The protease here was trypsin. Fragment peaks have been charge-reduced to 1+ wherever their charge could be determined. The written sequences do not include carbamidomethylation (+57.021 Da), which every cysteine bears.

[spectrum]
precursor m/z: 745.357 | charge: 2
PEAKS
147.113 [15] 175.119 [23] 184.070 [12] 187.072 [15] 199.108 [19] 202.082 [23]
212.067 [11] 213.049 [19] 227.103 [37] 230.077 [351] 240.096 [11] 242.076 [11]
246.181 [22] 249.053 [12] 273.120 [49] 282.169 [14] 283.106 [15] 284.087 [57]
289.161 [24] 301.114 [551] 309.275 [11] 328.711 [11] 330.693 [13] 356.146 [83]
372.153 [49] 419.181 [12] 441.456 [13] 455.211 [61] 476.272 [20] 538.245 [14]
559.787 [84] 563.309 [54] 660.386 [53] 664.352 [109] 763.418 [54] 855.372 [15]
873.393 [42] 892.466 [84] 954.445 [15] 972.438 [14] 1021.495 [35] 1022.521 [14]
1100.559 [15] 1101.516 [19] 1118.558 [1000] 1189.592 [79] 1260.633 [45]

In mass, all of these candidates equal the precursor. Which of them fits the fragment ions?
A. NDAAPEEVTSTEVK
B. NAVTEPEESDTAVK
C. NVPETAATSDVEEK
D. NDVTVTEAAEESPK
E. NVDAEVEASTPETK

A

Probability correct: 0.99
Ions assigned:
147.113: y1+
187.072: internal-DA
199.108: internal-PE-CO
202.082: a2+
212.067: b2-H2O+
213.049: b2-NH3+
227.103: internal-PE
230.077: b2+
246.181: y2+
273.120: a3+
283.106: b3-H2O+
284.087: b3-NH3+
301.114: b3+
356.146: internal-PEE
372.153: b4+
455.211: internal-PEEV
476.272: y4+
559.787: y10++
563.309: y5+
664.352: y6+
763.418: y7+
892.466: y8+
1021.495: y9+
1100.559: y10-H2O+
1101.516: y10-NH3+
1118.558: y10+
1189.592: y11+
1260.633: y12+